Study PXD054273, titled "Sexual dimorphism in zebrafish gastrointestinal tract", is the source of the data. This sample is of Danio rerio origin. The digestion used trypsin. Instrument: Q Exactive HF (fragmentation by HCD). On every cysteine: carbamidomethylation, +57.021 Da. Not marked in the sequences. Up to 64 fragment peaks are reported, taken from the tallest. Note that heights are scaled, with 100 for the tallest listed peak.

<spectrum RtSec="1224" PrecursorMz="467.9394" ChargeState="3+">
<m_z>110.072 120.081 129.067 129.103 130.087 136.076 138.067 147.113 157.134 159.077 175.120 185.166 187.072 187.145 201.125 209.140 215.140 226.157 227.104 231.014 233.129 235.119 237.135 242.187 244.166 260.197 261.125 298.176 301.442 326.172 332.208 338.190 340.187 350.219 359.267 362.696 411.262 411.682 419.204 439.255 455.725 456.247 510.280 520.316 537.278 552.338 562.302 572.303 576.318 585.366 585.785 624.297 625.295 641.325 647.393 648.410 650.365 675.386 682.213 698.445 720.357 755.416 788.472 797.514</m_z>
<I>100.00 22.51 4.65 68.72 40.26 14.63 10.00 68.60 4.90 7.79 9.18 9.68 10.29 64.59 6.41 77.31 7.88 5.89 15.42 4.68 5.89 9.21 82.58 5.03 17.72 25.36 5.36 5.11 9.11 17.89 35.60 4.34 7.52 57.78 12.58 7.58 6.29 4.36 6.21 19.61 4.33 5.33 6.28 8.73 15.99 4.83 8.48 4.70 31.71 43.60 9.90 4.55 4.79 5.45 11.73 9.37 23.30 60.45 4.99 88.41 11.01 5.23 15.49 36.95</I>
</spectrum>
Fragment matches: y1+ at 147.113 | y2+ at 260.197 | y4+ at 520.316 | y5+ at 648.410 | b4+ at 510.280 | b5+ at 641.325 | y1-H2O+ at 129.103 | y1-NH3+ at 130.087 | y2-H2O+ at 242.187 | b2-NH3+ at 237.135 | b5-NH3+ at 624.297 | Imm-Y at 136.076
Leading candidate: RPQQMIKPYLK - 99%
Elemental formula: C64H108N18O15S
Precursor error: +0.1 ppm
Bond coverage: 6 of 10
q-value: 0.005